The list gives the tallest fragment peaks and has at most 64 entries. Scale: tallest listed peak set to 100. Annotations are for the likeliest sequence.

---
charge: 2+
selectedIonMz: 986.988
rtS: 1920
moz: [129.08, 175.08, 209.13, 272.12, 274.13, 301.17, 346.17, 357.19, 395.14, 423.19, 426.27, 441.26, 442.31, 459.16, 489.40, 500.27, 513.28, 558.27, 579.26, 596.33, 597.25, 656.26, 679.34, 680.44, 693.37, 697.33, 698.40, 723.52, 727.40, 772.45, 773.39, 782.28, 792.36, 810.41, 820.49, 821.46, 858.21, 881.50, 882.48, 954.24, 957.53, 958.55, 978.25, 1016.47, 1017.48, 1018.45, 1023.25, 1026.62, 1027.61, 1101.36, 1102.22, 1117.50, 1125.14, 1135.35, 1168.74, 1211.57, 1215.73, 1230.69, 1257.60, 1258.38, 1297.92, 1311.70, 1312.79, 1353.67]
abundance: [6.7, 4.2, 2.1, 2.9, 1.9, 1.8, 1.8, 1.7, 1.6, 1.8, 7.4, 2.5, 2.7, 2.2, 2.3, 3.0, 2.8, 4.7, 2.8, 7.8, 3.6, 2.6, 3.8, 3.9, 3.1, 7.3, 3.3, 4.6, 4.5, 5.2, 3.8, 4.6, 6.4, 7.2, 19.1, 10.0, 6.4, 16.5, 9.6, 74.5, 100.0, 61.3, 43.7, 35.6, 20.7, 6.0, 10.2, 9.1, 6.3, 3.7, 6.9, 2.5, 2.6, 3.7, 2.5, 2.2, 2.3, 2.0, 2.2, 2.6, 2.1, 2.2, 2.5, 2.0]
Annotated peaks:
y1	175.08
y2	272.12
y4	426.27
y5	513.28
y7	723.52
y8	820.49
y9	957.53
b4	346.17
b5	459.16
b6	596.33
b7	697.33
b8	810.41
b9	881.50
b10	1016.47
b5-H2O	441.26
b5-NH3	442.31
b6-NH3	579.26
b7-H2O	679.34
b8-H2O	792.36
parent-H2O 2+	978.25
b6 13C	597.25
b7 13C	698.40
y8 13C	821.46
b9 13C	882.48
y9 13C	958.55
b10 13C	1017.48
Rank 1: SNGSLHTLAC[Dioxidation]HPPLSPGPR
Confidence in the match: fairly confident
Runners-up: none
Mods: dioxidation on C10 | Molecular formula: C83H133N27O27S | Explained intensity: 65% | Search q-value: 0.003 | Source protein: NEDD4-binding protein 3 (N4bp3, Q8C7U1) | Protein positions: 141-159 | Taxon: Mus musculus | Measured neutral mass: 1971.961 Da | Order not fixed by the main ion series: S1-S4, P13-L14, P16-G17

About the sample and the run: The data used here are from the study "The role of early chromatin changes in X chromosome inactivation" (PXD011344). The biological material was derived from Mus musculus. Recorded for this sample: strain: TX1072 female embryonic stem cell line or derived clone; material: embryonic stem cell nuclear extract; extract: anti-FLAG immunoprecipitation, on-bead digest. The protease here was trypsin. The spectra come from Orbitrap Fusion, and fragmentation was by HCD. MS2 resolution: low (0.5 m/z tolerance).